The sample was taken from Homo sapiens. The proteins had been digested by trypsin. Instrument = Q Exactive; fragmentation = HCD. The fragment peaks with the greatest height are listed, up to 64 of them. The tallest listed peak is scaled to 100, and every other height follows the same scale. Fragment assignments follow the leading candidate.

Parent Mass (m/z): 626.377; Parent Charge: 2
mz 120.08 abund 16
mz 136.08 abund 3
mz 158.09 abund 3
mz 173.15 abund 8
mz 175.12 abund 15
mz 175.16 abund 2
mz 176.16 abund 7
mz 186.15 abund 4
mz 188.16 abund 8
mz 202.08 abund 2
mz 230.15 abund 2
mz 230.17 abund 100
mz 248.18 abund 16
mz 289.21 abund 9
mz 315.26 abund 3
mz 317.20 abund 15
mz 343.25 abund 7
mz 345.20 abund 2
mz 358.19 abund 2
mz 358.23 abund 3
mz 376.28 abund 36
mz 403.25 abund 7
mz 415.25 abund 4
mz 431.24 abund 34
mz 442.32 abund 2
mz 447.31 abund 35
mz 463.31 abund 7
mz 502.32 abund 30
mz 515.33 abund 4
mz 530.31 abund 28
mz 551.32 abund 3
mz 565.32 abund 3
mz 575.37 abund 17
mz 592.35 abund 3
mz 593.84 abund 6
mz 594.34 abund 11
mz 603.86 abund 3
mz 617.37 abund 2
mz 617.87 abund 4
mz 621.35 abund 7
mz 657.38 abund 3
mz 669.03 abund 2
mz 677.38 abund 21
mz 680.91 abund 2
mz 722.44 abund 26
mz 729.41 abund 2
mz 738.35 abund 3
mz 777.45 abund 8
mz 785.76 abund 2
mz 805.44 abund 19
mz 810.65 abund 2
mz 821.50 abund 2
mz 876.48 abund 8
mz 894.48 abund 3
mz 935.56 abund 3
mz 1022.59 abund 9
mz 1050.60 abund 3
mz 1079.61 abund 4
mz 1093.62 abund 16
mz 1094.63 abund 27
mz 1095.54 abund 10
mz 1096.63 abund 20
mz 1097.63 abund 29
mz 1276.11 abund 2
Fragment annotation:
376.28 → y1
447.31 → y2
575.37 → y3
722.44 → y4
821.50 → y5
935.56 → y6
317.20 → b1
431.24 → b2
530.31 → b3
677.38 → b4
805.44 → b5
876.48 → b6
289.21 → a1
403.25 → a2
502.32 → a3
777.45 → a5
617.37 → parent-H2O++
617.87 → parent-NH3++
120.08 → Imm-F
230.17 → whole tag
Rank 1: (+229.16)-SNVFQAK(+229.16), confident, 99%
Modifications: a TMT 6/10/11-plex tag on the N-terminus and a TMT 6/10/11-plex tag on K7
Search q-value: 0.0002
Taxon: Homo sapiens
Observed mass: 1250.739 Da
Stretches of unproven order: none